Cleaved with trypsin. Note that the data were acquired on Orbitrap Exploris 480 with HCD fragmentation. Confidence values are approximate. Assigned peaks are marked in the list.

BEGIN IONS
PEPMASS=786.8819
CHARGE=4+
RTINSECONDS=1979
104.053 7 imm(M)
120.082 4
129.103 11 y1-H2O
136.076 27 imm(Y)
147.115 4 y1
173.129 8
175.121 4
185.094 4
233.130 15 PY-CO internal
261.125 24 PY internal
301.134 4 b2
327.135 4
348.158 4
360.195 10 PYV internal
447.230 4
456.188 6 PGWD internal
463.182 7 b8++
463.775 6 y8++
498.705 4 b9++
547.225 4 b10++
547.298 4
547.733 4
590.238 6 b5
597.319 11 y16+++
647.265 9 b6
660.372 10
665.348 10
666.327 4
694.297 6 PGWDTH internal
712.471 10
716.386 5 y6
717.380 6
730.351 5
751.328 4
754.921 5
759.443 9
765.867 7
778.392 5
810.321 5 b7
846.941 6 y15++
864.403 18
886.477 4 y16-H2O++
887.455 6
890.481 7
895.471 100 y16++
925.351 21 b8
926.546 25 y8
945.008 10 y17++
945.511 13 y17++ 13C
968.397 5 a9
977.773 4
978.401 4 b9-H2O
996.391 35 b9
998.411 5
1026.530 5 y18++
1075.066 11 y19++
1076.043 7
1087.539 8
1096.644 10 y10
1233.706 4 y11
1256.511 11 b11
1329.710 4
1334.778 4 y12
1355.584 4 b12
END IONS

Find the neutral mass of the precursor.
From (m/z − 1.00728) × 4 we get 3143.498 Da.

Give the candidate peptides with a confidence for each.
YHSMAGYDAPYVPGWDTHGLPIEQQAIK [near certain]